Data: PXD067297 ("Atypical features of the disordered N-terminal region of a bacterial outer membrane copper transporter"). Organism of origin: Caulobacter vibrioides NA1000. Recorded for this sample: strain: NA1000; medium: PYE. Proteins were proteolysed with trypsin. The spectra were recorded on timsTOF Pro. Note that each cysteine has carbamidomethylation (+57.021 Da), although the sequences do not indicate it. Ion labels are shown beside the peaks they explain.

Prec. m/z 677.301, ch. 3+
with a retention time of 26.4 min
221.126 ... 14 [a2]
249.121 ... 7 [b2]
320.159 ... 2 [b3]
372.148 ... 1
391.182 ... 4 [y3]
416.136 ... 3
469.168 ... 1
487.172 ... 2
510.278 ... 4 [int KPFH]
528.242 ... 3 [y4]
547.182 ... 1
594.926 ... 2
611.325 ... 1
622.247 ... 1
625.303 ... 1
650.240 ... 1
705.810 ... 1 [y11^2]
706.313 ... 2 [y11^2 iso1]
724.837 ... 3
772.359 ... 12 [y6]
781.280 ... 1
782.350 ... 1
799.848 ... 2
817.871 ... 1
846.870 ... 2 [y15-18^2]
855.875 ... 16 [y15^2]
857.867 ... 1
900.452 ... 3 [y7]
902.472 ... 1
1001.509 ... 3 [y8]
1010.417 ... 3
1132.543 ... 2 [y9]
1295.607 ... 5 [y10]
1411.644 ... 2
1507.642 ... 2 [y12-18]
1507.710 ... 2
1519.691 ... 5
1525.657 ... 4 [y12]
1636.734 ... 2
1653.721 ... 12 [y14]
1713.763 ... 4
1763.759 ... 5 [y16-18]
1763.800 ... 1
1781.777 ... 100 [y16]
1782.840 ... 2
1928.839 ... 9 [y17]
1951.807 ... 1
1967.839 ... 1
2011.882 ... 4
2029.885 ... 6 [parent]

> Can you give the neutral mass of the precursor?
A neutral mass of 2028.881 Da follows from (m/z − 1.00728) × 3.

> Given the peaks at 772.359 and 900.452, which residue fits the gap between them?
Gap of 128.093 observed, consistent with residue mass 128.095 for lysine (K).

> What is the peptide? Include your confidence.
TFAGGADDYMTKPFHKDE (0.99)

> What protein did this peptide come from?
Cell cycle transcriptional regulator CtrA (ctrA, B8H358), residues 90 to 107.